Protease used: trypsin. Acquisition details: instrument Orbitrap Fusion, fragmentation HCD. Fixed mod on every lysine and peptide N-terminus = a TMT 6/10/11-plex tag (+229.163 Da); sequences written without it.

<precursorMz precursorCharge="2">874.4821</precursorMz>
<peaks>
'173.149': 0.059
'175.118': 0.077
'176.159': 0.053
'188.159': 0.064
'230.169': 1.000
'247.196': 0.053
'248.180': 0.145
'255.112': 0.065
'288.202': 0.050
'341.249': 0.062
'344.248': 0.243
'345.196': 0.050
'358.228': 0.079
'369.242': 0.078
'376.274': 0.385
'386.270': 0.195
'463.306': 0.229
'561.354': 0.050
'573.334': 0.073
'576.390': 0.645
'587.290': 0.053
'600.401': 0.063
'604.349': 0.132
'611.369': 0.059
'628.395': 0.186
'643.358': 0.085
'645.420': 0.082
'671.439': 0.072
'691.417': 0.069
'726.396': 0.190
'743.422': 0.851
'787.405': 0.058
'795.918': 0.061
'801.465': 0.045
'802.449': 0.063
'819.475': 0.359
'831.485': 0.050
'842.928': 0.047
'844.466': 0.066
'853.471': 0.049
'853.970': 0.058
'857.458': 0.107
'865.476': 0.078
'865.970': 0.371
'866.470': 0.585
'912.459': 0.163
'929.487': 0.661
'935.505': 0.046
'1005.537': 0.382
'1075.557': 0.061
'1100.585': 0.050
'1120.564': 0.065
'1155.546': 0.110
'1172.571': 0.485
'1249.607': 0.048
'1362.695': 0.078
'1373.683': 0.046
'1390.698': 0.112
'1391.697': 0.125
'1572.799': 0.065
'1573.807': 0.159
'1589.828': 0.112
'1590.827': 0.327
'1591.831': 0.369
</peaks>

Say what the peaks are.
376.274 = y1 +K, 463.306 = y2 +S, 576.390 = y3 +L, 691.417 = y4 +D, 819.475 = y5 +Q, 1005.537 = y7 +AD, 1120.564 = y8 +D, 1249.607 = y9 +E, 1362.695 = y10 +L, 386.270 = b1 +R, 628.395 = b3 +LE, 743.422 = b4 +D, 929.487 = b6 +AD, 1172.571 = b8 +QD, 801.465 = y5-H2O, 802.449 = y5-NH3, 611.369 = b3-NH3, 726.396 = b4-NH3, 912.459 = b6-NH3, 1155.546 = b8-NH3, 600.401 = a3, 865.476 = parent-H2O^2, 865.970 = parent-NH3^2, 230.169 = intact tag, 866.470 = parent-NH3^2 13C

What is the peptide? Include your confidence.
  RLEDADQDLSK | very strong

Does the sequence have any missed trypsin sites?
No cut occurred after R1, so the count is 1.